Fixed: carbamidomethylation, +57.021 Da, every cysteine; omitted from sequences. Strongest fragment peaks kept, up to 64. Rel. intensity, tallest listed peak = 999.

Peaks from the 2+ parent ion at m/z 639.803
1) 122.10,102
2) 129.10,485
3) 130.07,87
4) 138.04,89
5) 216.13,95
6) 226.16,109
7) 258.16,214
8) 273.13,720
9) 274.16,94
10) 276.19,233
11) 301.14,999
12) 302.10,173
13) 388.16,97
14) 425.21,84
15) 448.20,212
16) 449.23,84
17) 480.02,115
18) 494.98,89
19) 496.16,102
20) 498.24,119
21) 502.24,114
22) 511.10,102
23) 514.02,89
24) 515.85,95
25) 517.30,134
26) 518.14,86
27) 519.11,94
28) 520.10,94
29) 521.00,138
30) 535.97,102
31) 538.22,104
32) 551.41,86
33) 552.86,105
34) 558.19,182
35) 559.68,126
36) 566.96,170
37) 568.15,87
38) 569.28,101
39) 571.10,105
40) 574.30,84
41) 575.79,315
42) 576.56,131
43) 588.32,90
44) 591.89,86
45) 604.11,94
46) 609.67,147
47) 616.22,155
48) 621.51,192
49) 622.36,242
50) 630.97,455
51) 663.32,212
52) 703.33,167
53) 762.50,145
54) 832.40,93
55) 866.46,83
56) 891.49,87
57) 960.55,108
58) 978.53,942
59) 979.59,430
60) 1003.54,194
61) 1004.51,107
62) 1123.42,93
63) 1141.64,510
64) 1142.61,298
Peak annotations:
- y2, 276.19
- y4, 448.20
- y6, 663.32
- y7, 762.50
- y8, 891.49
- y9, 978.53
- y10, 1141.64
- b2, 301.14
- b3, 388.16
- b4, 517.30
- b5, 616.22
- b6, 703.33
- b9, 1003.54
- y1-H2O, 129.10
- y2-H2O, 258.16
- a2, 273.13
- a5, 588.32
- parent-H2O++, 630.97
- y4 iso1, 449.23
- y9 iso1, 979.59
- b9 iso1, 1004.51
- y10 iso1, 1142.61
Suggested sequence: HYSEVSKGDEK
Confidence: 99%
Bond coverage: 8 of 10 | Protein match: Uncharacterized protein (Tb07.26A24.930, Q57X63) | Position in protein: 110-120 | Organism: Trypanosoma brucei | Residues the ladder does not order: G8-D9, E10-K11

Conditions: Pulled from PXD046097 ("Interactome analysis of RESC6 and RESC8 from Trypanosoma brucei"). Organism of origin: Trypanosoma brucei. Experimental condition: strain: procyclic form 29-13; material: mitochondrial extract; extract: streptavidin pulldown of biotinylated proteins; genotype: RESC6-TurboID, RESC14 RNAi. Digestion protease: trypsin. Which instrument and fragmentation? Orbitrap Fusion Lumos and HCD. Fragments were measured at unit resolution, so match them within 0.5 m/z.